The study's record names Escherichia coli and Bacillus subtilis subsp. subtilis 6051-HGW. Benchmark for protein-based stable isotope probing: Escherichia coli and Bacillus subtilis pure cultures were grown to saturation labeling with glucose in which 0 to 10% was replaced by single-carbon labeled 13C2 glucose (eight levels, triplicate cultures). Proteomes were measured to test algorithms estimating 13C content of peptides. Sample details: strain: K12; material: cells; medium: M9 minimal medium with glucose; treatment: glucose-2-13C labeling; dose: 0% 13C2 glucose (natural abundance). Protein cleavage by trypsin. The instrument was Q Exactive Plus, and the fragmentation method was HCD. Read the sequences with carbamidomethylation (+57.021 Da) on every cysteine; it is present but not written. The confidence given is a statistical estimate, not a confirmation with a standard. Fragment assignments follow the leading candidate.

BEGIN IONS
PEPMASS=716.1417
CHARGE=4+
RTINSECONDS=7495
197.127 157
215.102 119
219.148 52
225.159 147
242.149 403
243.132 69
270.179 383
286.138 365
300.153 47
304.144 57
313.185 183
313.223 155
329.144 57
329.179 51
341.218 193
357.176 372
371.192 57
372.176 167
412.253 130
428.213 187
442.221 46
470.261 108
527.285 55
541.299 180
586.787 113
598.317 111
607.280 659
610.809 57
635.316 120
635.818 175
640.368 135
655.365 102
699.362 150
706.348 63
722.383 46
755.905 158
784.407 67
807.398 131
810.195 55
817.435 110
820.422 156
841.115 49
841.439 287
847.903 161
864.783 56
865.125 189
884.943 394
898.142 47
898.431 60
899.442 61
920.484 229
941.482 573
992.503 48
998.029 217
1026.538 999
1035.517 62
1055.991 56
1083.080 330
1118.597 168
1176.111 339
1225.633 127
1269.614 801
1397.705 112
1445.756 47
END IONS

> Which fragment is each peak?
m/z 607.280: y5
m/z 304.144: y5++
m/z 706.348: y6
m/z 807.398: y7
m/z 920.484: y8
m/z 1035.517: y9
m/z 586.787: y10++
m/z 1269.614: y11
m/z 635.316: y11++
m/z 1397.705: y12
m/z 699.362: y12++
m/z 755.905: y13++
m/z 820.422: y14++
m/z 884.943: y15++
m/z 941.482: y16++
m/z 998.029: y17++
m/z 1026.538: y18++
m/z 1083.080: y19++
m/z 722.383: y19+++
m/z 1118.597: y20++
m/z 1176.111: y21++
m/z 784.407: y21+++
m/z 1225.633: y22++
m/z 817.435: y22+++
m/z 841.115: y23+++
m/z 864.783: y24+++
m/z 270.179: b3
m/z 341.218: b4
m/z 412.253: b5
m/z 313.223: a4
m/z 197.127: internal-VP
m/z 215.102: internal-VD
m/z 242.149: internal-VAA
m/z 243.132: internal-LE
m/z 286.138: internal-AVD
m/z 300.153: internal-DAL
m/z 357.176: internal-AAVD
m/z 372.176: internal-LEE
m/z 635.818: y11++ 13C

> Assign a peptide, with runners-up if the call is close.
AVVAAVDALGLLEEIKPHDLTVPYGDR
Conf.: very strong, 99%

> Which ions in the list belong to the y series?
y5, y6, y7, y8, y9, y10, y11, y12, y13, y14, y15, y16, y17, y18, y19, y20, y21, y22, y23 and y24.

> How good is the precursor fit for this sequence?
Using the theoretical m/z of 716.1406, one obtains an error of +1.5 ppm.

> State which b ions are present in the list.
b3, b4 and b5.

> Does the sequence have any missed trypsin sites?
Zero.